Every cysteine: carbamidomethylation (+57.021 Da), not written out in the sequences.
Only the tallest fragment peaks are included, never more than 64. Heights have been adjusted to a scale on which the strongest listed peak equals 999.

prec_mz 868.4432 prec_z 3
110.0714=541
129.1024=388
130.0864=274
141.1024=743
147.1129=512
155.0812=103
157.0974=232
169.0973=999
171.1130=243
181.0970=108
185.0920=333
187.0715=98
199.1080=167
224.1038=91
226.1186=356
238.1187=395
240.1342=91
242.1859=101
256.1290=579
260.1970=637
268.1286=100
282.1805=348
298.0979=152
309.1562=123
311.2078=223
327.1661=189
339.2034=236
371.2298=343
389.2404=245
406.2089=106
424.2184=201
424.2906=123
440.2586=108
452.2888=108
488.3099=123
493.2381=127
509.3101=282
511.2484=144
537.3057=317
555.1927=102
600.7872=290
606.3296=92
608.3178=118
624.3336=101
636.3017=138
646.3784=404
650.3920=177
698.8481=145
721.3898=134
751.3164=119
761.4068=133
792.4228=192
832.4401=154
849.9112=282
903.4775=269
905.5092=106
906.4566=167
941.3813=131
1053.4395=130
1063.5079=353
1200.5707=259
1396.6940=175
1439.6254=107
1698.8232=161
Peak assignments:
y1 +K: 147.1129
y2 +L: 260.1970
y3 +E: 389.2404
y4 +V: 488.3099
y6 +GT: 646.3784
y7 +D: 761.4068
y8 +A: 832.4401
y9 +A: 903.4775
y10 +C: 1063.5079
y11 +H: 1200.5707
y11++: 600.7872
y13 +PV: 1396.6940
y13++: 698.8481
y17: 1698.8232
y17++: 849.9112
y18++ +I: 906.4566
b2 +AP: 169.0973
b3 +S: 256.1290
b6 +PTG: 511.2484
b9 +PAL: 792.4228
b10 +I: 905.5092
y1-H2O: 129.1024
y1-NH3: 130.0864
y2-H2O: 242.1859
y3-H2O: 371.2298
b3-H2O: 238.1187
b6-H2O: 493.2381
a2: 141.1024
GP internal: 155.0812
PS-CO internal: 157.0974
PT-CO internal: 171.1130
PT-H2O internal: 181.0970
PS internal: 185.0920
AD internal: 187.0715
PT internal: 199.1080
GPA internal: 226.1186
PAL internal: 282.1805
HC internal: 298.0979
TGPA internal: 327.1661
GPAL internal: 339.2034
PTGPA internal: 424.2184
PTGPAL internal: 537.3057
Imm-H: 110.0714
First choice: APSPTGPALISGASPVHCAADGTVELK
Confidence: near certain, 99%
Close rivals: none found
Chemical formula: C112H183N31O38S; Calculated monoisotopic mass: 2602.3061 Da; Precursor mass error: +0.6 ppm; Bond coverage: 16 of 26

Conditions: Sample details: run type: standard. Fragmentation type: HCD. Source: synthetic peptides.